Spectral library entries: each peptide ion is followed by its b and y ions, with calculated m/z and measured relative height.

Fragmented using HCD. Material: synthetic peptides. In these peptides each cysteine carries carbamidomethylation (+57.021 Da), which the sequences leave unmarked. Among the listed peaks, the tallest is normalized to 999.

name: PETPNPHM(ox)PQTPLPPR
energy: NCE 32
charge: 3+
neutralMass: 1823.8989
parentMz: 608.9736
mz: [175.1190,227.1026,272.1717,290.1843,328.1503,369.2245,387.1825,453.2638,460.7002,482.3085,539.2460,573.2559,579.3613,595.3110,643.8373,680.4090,700.8588,749.3852,773.3577,799.9090,864.4303,905.5203,920.3931,1052.5558,1286.6674]
h: [90,609,20,20,350,240,170,130,150,30,80,20,619,100,420,210,30,360,30,240,60,999,20,150,70]
ann: ["y1","b2","y2","y5^2+","b3","y3","b7^2+","y8^2+","b8^2+","y4","b5","b10^2+","y5","y10^2+","y11^2+","y6","y12^2+","y13^2+","b7","y14^2+","y15^2+","y8","b8","y9","y11"]

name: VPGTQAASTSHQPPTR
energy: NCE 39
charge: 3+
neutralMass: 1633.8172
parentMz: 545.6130
mz: [175.1190,197.1284,235.6397,276.1666,368.1985,373.2194,411.7145,462.2383,470.2722,505.7543,541.2729,576.7914,598.3307,631.8098,719.8553,735.3896,822.4217,923.4694,1010.5014,1081.5385,1152.5756]
h: [130,30,50,10,40,120,30,10,999,50,50,60,260,40,40,110,120,70,210,140,110]
ann: ["y1","b2","y4^2+","y2","y6^2+","y3","y7^2+","y8^2+","y4","y9^2+","y10^2+","y11^2+","y5","b13^2+","y14^2+","y6","y7","y8","y9","y10","y11"]

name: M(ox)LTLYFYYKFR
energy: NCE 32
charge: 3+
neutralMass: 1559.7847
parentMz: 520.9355
mz: [175.1190,225.6448,261.1267,307.1765,322.1874,362.1744,388.7081,450.2823,462.2423,475.2585,543.7740,600.3160,613.3456,650.8398,707.3819,776.4090,923.4774,1086.5408,1199.6248]
h: [230,20,300,190,320,60,290,569,420,190,899,350,999,400,90,959,789,629,60]
ann: ["y1","y3^2+","b2","y4^2+","y2","b3","y5^2+","y3","y6^2+","b4","y7^2+","y8^2+","y4","y9^2+","y10^2+","y5","y6","y7","y8"]

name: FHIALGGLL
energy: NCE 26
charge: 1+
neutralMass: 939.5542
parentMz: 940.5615
mz: [285.1346,359.2289,398.2187,469.2558,472.3130,543.3501,582.3398,639.3613,656.4341,696.3828,793.4930,809.4669]
h: [370,30,599,639,30,110,719,330,190,400,50,999]
ann: ["b2","y4","b3","b4","y5","y6","b5","b6","y7","b7","y8","b8"]

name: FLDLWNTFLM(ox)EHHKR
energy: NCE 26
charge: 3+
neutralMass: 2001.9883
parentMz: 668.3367
mz: [175.1190,261.1598,376.1867,440.2728,489.2708,557.2847,577.3317,607.8086,664.8300,675.3501,757.8697,814.4117,871.9252,928.4672]
h: [50,200,230,20,40,30,20,50,260,30,450,210,999,140]
ann: ["y1","b2","b3","y3","b4","y8^2+","y4","y9^2+","y10^2+","b5","y11^2+","y12^2+","y13^2+","y14^2+"]

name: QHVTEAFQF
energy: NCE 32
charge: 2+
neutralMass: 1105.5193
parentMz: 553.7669
mz: [166.0863,266.1248,294.1448,365.1932,466.2408,595.2834,666.3206,813.3890]
h: [619,150,120,220,90,160,999,300]
ann: ["y1","b2","y2","b3","b4","b5","b6","b7"]

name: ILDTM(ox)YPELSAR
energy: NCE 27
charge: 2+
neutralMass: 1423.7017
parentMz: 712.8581
mz: [175.1190,227.1754,246.1561,333.1881,342.2024,418.2191,443.2500,446.2722,491.7368,542.2606,575.3148,590.2854,599.7740,656.3161,672.3675,753.3488,835.4308,979.4441,982.4662,1083.5139,1092.5282,1198.5409,1311.6249]
h: [30,260,40,120,130,10,70,70,50,110,40,80,50,110,999,80,559,10,200,180,10,539,60]
ann: ["y1","b2","y2","y3","b3","y7^2+","b4","y4","y8^2+","y9^2+","y5","b5","y10^2+","y11^2+","y6","b6","y7","b8","y8","y9","b9","y10","y11"]

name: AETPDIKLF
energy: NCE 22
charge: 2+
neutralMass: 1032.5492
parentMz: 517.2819
mz: [166.0863,201.0870,279.1703,302.1347,366.7182,407.2653,417.2420,434.7424,481.7633,520.3494,627.2985,635.3763,732.4291,755.3934,833.4767,868.4775]
h: [220,699,50,599,360,80,999,20,20,50,30,50,869,20,320,70]
ann: ["y1","b2","y2","b3","y6^2+","y3","y7^2+","b8^2+","y8^2+","y4","b6","y5","y6","b7","y7","b8"]

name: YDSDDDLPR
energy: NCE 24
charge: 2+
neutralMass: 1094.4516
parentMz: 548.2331
mz: [175.1190,272.1717,279.0975,366.1296,385.2558,409.1880,481.1565,500.2827,596.1835,615.3097,711.2104,730.3366,817.3687,824.2945,932.3956]
h: [30,230,549,60,110,30,30,100,20,180,10,150,999,20,400]
ann: ["y1","y2","b2","b3","y3","y7^2+","b4","y4","b5","y5","b6","y6","y7","b7","y8"]

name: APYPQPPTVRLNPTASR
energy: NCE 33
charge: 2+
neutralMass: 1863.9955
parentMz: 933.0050
mz: [169.0972,175.1190,262.1510,332.1605,429.2133,531.2885,557.2719,645.3315,654.8727,758.4155,767.4285,848.9601,897.4865,1107.5946,1211.6855,1308.7383,1334.7216,1436.7969,1533.8496,1690.8911]
h: [459,469,71,265,82,163,204,82,489,153,999,224,235,51,51,92,61,51,71,61]
ann: ["b2","y1","y2","b3","b4","y5","b5","y6","y12^2+","y7","y14^2+","y15^2+","y16^2+","b10","y11","y12","b12","y13","y14","b16"]

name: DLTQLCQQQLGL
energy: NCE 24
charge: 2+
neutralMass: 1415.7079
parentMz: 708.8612
mz: [132.1019,189.1234,229.1183,302.2074,330.1660,430.2660,458.2245,571.3086,731.3392,846.4138,859.3978,959.4979,987.4564,1087.5564,1115.5150,1228.5990]
h: [529,849,460,759,420,200,390,759,340,509,220,150,440,170,999,160]
ann: ["y1","y2","b2","y3","b3","y4","b4","b5","b6","y7","b7","y8","b8","y9","b9","b10"]

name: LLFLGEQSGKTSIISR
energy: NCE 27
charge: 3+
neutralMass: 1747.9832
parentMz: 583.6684
mz: [227.1754,374.2438,538.8066,603.3279,631.8386,676.3988,688.3806,761.9149,818.4568,861.5153,948.5472]
h: [170,70,20,20,420,20,300,999,110,10,20]
ann: ["b2","b3","y10^2+","y11^2+","y12^2+","y6","y13^2+","y14^2+","y15^2+","y8","y9"]

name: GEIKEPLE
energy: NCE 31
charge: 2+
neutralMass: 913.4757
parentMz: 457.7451
mz: [148.0604,187.0713,261.1445,300.1554,327.6765,358.1973,428.2504,487.2399,557.2930,615.3348,654.3457,728.4189,767.4298]
h: [999,390,180,70,40,649,100,80,579,260,529,270,140]
ann: ["y1","b2","y2","b3","b6^2+","y3","b4","y4","b5","y5","b6","y6","b7"]